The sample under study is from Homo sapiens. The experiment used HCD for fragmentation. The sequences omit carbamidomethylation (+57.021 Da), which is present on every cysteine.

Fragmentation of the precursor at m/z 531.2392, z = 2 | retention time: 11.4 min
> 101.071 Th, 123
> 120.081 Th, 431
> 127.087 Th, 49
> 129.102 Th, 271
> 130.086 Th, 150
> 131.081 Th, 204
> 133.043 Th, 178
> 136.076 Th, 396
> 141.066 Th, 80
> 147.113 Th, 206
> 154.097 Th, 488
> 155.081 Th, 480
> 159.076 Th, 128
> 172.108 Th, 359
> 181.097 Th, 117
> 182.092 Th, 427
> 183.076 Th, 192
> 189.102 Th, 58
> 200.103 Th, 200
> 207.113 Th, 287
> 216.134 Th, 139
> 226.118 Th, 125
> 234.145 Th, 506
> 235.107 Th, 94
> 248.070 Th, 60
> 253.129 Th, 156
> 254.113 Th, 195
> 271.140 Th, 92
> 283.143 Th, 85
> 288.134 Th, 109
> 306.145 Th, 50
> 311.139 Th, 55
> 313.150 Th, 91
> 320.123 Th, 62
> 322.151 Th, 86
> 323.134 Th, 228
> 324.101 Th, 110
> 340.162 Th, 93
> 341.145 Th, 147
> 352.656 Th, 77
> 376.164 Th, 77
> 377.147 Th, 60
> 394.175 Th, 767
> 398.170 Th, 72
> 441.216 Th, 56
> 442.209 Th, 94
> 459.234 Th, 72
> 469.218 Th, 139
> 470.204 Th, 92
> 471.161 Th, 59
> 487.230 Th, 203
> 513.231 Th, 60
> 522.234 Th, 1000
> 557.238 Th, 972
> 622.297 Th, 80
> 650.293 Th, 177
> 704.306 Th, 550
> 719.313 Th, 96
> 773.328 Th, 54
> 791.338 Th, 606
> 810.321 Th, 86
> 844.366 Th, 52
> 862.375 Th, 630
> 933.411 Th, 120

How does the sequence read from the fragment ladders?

The precursor is at m/z 531.2392, its charge is 2+, and its neutral mass is 1060.464 Da.

Stepping through the y ions from the C-terminus, beginning from water plus a proton (19.018):
y1 147.113: +128.095 = K
y2 234.145: +87.032 = S
y3 394.175: +160.030 = C(+57.02)
y4 557.238: +163.063 = Y
y5 704.306: +147.068 = F
y6 791.338: +87.032 = S
y7 862.375: +71.037 = A
y8 933.411: +71.036 = A
MH+ - last y ion: 128.06 = Q

b series read N-terminus first; origin at a proton (1.007):
b2 200.103: +199.096 = a gap (could be A + Q, in either order)
b3 271.140: +71.037 = A

Match = QAASFYCSK, mass (calc.) = 1060.465 Da.

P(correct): 99%
Peak identities: [(522.234, "p-H2O^2"), (557.238, "y4"), (394.175, "y3"), (862.375, "y7"), (791.338, "y6"), (704.306, "y5"), (234.145, "y2"), (120.081, "immonium F"), (182.092, "b2-H2O"), (136.076, "immonium Y"), (172.108, "a2"), (207.113, "internal-SF-CO"), (129.102, "y1-H2O"), (147.113, "y1"), (131.081, "internal-AS-CO"), (487.230, "b5-H2O"), (200.103, "b2"), (254.113, "b3-NH3"), (183.076, "b2-NH3"), (133.043, "immonium C(cam)"), (650.293, "b6-H2O"), (253.129, "b3-H2O"), (130.086, "y1-NH3"), (341.145, "b4-NH3"), (216.134, "y2-H2O"), (159.076, "internal-AS"), (101.071, "a1"), (933.411, "y8"), (324.101, "internal-YC"), (288.134, "internal-ASF-H2O"), (235.107, "internal-SF"), (340.162, "b4-H2O"), (271.140, "b3"), (810.321, "b7-H2O"), (283.143, "internal-FY-CO"), (141.066, "internal-AS-H2O"), (376.164, "y3-H2O"), (352.656, "y5^2"), (398.170, "internal-SFY"), (248.070, "internal-CS"), (377.147, "y3-NH3"), (311.139, "internal-FY"), (773.328, "y6-H2O"), (844.366, "y7-H2O"), (306.145, "internal-ASF")]